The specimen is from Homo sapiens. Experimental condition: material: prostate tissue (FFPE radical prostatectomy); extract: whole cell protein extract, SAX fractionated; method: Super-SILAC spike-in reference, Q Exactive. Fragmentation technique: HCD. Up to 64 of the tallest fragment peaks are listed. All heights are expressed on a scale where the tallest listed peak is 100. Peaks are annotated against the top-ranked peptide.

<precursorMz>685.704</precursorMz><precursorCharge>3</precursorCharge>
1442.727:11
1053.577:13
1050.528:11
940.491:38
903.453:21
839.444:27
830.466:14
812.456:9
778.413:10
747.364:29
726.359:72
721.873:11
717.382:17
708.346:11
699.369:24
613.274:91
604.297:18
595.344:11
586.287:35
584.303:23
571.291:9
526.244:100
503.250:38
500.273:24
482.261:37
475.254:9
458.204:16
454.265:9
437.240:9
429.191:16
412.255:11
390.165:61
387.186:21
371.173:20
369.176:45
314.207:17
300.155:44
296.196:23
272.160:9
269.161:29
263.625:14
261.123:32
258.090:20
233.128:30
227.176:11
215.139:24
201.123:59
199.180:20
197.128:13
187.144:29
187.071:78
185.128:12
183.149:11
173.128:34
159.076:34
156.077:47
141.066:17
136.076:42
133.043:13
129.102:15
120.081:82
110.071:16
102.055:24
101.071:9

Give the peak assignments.
156.077 y1, 269.161 y2, 429.191 y3, 526.244 y4, 263.625 y4^2+, 613.274 y5, 726.359 y6, 839.444 y7, 940.491 y8, 1053.577 y9, 1442.727 y12, 721.873 y12^2+, 778.413 y13^2+, 187.071 b2, 300.155 b3, 387.186 b4, 500.273 b5, 708.346 y6-H2O, 369.176 b4-H2O, 482.261 b5-H2O, 595.344 b6-H2O, 159.076 a2, 272.160 a3, 173.128 int. LS-CO, 187.144 int. IT-CO, 197.128 int. IT-H2O, 199.180 int. II-CO, 201.123 int. LS, 215.139 int. IT, 227.176 int. II, 233.128 int. PY-CO, 258.090 int. PC[Carbamidomethyl], 261.123 int. PY, 296.196 int. LSI-H2O, 314.207 int. LSI, 371.173 int. PC[Carbamidomethyl]L, 390.165 int. PYE, 458.204 int. LSPC[Carbamidomethyl], 503.250 int. IPYE, 604.297 int. PYEIT, 717.382 int. PYEITL, 102.055 immonium E, 110.071 immonium H, 133.043 immonium C(cam), 136.076 immonium Y

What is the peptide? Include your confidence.
GELSIIPYEITLLSPC[Carbamidomethyl]LH [almost certain]

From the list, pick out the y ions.
y1, y2, y3, y4, y5, y6, y7, y8, y9, y12 and y13.

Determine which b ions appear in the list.
b2, b3, b4 and b5.

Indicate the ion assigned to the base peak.
The ion at m/z 526.244 is y4, corresponding to the last 4 residues (PCLH), charge 1+.